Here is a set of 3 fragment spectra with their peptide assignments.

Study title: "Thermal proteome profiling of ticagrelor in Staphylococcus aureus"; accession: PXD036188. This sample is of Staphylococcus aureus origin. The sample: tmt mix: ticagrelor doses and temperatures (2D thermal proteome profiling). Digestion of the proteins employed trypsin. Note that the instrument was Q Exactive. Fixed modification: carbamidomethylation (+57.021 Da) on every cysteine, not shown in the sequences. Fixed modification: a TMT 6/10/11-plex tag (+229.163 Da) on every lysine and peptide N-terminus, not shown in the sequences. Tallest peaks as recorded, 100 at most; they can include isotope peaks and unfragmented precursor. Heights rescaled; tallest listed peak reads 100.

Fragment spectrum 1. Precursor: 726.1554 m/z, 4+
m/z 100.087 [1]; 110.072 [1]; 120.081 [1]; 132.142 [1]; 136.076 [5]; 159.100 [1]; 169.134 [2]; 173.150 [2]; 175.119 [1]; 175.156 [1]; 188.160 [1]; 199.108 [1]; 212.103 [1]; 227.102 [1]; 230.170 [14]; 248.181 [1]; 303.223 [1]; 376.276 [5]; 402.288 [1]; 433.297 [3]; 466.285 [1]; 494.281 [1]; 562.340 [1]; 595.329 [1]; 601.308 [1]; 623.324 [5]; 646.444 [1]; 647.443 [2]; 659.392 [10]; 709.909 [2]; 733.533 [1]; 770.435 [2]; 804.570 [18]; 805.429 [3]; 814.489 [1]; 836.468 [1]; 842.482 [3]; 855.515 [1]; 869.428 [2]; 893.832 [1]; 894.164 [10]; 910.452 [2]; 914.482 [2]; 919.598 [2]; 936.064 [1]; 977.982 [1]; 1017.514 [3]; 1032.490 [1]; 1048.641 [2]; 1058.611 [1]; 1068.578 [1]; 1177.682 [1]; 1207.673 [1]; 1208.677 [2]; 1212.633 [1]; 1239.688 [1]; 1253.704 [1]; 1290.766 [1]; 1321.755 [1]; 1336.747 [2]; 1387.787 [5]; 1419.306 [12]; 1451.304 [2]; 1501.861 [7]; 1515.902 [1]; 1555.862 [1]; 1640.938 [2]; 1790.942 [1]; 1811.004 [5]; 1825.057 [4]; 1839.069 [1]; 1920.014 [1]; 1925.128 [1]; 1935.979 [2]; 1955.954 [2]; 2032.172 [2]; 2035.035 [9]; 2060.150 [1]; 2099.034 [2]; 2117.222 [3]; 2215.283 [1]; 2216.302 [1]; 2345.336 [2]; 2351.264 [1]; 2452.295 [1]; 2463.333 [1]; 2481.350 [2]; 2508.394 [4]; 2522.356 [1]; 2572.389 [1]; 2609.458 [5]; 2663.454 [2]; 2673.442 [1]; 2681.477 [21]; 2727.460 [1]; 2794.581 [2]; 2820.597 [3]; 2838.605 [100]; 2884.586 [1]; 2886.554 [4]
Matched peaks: y1 +K 376.276; y2 +K 733.533; y3 +A 804.570; y4 +D 919.598; y5 +E 1048.641; y6 +E 1177.682; y7 +I 1290.766; y9 +PN 1501.861; b2 +TY 494.281; b3 +E 623.324; b5 +VM[Oxidation] 869.428; b6 +Y 1032.490; y8-NH3 1387.787; y10-NH3 1640.938; y15-CH4SO 2215.283; b5-CH4SO 805.429; b9-CH4SO 1336.747; a1 303.223; a2 466.285; a3 595.329; prec(2+) 1451.304; imm Y 136.076; tag ion 230.170; y15-CH4SO isotope 2216.302
Peptide candidates:
#1 TYEVM[Oxidation]YIVRPNIEEDAKK (prob. 90%)

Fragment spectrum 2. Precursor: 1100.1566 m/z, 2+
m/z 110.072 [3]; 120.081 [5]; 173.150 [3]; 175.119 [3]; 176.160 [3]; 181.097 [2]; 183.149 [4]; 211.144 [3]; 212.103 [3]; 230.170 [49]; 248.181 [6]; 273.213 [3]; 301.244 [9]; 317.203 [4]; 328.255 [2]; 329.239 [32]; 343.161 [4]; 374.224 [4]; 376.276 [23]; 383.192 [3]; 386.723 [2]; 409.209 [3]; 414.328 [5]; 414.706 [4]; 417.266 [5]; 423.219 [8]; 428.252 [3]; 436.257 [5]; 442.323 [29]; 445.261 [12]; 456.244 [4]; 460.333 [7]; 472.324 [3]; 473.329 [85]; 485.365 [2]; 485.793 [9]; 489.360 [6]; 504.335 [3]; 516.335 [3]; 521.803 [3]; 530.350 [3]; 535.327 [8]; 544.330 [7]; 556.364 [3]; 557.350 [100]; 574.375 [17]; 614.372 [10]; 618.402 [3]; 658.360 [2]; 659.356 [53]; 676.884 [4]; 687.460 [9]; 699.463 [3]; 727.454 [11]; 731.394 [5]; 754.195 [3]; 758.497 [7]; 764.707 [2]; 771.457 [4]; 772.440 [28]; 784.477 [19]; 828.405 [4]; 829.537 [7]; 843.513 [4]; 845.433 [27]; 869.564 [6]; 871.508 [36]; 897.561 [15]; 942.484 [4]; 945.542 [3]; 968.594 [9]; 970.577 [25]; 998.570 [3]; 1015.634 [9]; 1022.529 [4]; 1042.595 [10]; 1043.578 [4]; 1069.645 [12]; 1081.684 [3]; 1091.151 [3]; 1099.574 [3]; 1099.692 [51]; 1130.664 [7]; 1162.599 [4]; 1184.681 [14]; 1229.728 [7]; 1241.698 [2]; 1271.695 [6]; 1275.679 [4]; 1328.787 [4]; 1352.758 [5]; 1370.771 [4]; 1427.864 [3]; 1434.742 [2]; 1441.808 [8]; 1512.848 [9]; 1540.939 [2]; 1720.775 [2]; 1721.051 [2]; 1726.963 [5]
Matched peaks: y1 +K 376.276; y2 +P 473.329; y3 +T 574.375; y4 +L 687.460; y5 +A 758.497; y6 +A 829.537; y8 +SV 1015.634; y9 +D 1130.664; y10 +V 1229.728; y11 +V 1328.787; y12 +V 1427.864; y13 +I 1540.939; b1 +S 317.203; b2 +G 374.224; b3 +A 445.261; b4 +V 544.330; b5 +D 659.356; b6 +I 772.440; b7 +V 871.508; b8 +V 970.577; b9 +V 1069.645; b10 +D 1184.681; b11 +S 1271.695; b12 +V 1370.771; b13 +A 1441.808; b14 +A 1512.848; y3-H2O 556.364; y3-NH3 557.350; b12-H2O 1352.758; a3 417.266; a4 516.335; a7 843.513; prec-H2O(2+) 1091.151; internal GAVD 343.161; tag ion 230.170
Peptide candidates:
#1 SGAVDIVVVDSVAALTPK (prob. 99%)

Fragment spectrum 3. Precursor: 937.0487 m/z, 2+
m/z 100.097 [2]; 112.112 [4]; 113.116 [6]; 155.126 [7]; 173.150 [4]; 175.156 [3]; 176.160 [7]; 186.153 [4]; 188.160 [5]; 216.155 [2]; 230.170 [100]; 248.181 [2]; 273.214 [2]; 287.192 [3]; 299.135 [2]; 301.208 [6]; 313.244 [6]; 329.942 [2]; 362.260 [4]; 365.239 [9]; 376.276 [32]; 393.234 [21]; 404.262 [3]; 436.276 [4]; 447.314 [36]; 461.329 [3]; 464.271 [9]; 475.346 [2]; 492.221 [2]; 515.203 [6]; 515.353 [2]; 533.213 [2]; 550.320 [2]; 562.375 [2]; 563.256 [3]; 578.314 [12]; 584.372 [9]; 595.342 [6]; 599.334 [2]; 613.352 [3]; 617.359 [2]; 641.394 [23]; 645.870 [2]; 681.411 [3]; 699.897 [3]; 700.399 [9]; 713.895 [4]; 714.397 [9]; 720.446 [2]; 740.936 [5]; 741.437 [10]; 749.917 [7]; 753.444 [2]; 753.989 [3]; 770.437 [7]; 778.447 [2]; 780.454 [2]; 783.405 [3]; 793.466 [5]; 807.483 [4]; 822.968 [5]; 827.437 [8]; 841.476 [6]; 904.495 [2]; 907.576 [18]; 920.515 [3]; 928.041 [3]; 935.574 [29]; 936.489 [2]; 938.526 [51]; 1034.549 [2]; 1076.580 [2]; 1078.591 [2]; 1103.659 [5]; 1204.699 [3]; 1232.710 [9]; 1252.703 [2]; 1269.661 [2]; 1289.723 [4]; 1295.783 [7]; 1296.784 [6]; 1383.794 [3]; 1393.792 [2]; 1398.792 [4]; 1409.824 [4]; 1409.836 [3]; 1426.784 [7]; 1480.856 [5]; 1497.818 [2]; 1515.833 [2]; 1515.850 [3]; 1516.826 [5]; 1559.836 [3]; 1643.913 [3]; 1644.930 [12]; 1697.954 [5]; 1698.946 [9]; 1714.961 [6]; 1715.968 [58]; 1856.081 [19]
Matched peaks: y1 +K 376.276; y2 +A 447.314; y3 +H 584.372; y4 +G 641.394; y5 +E 770.437; y6 +A 841.476; y8 +KP 1295.783; y9 +N 1409.824; y10 +A 1480.856; y10(2+) 740.936; b1 +Y 393.234; b2 +A 464.271; b3 +N 578.314; b6 +KPA 1103.659; b7 +E 1232.710; b8 +G 1289.723; b9 +H 1426.784; b9(2+) 713.895; b10 +A 1497.818; y7-H2O 920.515; a1 365.239; a2 436.276; a3 550.320; a9 1398.792; prec-H2O(2+) 928.041; internal PAEGH 492.221; internal PAEGHA 563.256; tag ion 230.170; y8 isotope 1296.784
Peptide candidates:
#1 YANKPAEGHAK (prob. 98%)